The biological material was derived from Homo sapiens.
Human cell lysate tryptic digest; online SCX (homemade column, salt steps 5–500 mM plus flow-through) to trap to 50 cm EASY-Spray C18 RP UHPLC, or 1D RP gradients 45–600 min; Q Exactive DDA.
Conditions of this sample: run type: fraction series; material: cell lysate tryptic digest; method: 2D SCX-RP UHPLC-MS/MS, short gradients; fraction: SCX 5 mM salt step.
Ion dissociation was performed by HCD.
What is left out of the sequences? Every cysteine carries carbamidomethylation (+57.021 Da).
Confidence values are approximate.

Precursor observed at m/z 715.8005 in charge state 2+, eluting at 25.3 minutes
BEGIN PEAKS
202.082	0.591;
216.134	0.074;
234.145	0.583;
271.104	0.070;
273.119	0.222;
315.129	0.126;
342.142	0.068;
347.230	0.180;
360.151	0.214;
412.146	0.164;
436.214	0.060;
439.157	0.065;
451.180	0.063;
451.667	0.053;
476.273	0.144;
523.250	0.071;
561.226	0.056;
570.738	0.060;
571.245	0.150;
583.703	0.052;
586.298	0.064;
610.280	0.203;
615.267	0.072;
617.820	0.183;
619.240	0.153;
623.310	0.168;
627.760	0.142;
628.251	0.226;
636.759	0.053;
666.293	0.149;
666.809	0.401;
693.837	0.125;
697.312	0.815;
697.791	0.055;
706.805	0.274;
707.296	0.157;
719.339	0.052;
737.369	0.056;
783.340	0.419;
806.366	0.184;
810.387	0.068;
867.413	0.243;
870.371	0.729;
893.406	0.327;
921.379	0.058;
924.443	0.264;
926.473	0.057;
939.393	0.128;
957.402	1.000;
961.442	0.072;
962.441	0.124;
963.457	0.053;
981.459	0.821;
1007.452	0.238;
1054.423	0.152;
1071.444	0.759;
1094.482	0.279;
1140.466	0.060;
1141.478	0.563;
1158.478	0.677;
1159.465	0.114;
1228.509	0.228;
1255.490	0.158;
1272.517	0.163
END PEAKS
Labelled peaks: internal NS = 202.082, y2-H2O = 216.134, y2 = 234.145, b3 = 273.119, b4-H2O = 342.142, y3 = 347.230, b4 = 360.151, y4 = 476.273, b6 = 561.226, y10-H2O++ = 570.738, y5 = 623.310, y11-H2O++ = 627.760, y11-NH3++ = 628.251, y11++ = 636.759, y6-CH4SO = 719.339, y6 = 783.340, y7 = 870.371, y8-CH4SO = 893.406, y8-H2O = 939.393, y8 = 957.402, y9-CH4SO = 1007.452, y9-NH3 = 1054.423, y9 = 1071.444, y10-CH4SO = 1094.482, y10-H2O = 1140.466, y10 = 1158.478, y11-NH3 = 1255.490, y11 = 1272.517
Best candidate: SANSNSSCM[Oxidation]ELSK
How sure: confident
Mods: oxidation on M9; Molecular formula: C53H91N17O25S2; Precursor mass error: +3.6 ppm; Cleavages seen: 10 of 12; Source protein: Phosphoribosyl pyrophosphate synthase-associated protein 2 (PRPSAP2, O60256); Taxon: Homo sapiens; Precursor neutral mass: 1429.586 Da